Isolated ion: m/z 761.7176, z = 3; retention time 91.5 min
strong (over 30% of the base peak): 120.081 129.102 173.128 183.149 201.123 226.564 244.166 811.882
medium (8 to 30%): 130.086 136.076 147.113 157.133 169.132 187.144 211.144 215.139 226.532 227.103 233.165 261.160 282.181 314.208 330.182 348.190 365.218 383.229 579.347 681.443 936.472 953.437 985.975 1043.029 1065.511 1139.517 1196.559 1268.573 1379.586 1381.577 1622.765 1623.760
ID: TVLFSIPEKEWC(+57.02)SFDSLPK
Estimated confidence: 0.90
Modifications: carbamidomethylation on C12 | Theoretical neutral mass: 2282.1293 Da | Precursor error: +0.7 ppm | Explained intensity: 62% | Bond coverage: 8 of 18 | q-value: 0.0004 | Organism: Fervidobacterium pennivorans | Order taken from the database: T1-V2, F4-I6, P7-K9, C12-L17
Peak annotations:
120.081	immonium F
129.102	y1-H2O
130.086	y1-NH3
147.113	y1
173.128	a2
183.149	int IP-CO
201.123	b2
211.144	int IP
227.103	int PE
233.165	int LF-CO
244.166	y2
261.160	int LF
314.208	b3
330.182	int LFS-H2O
348.190	int LFS
811.882	y13²⁺
953.437	y8
1139.517	y9
1268.573	y10
1622.765	y13
1623.760	y13 isotope

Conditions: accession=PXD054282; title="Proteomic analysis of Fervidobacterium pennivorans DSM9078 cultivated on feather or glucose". The sample was prepared from Fervidobacterium pennivorans DSM 9078. Sample conditions: strain: DSM 9078; genome: CP003260. Digestion enzyme: trypsin. The experiment used Orbitrap Exploris 480 as its mass spectrometer.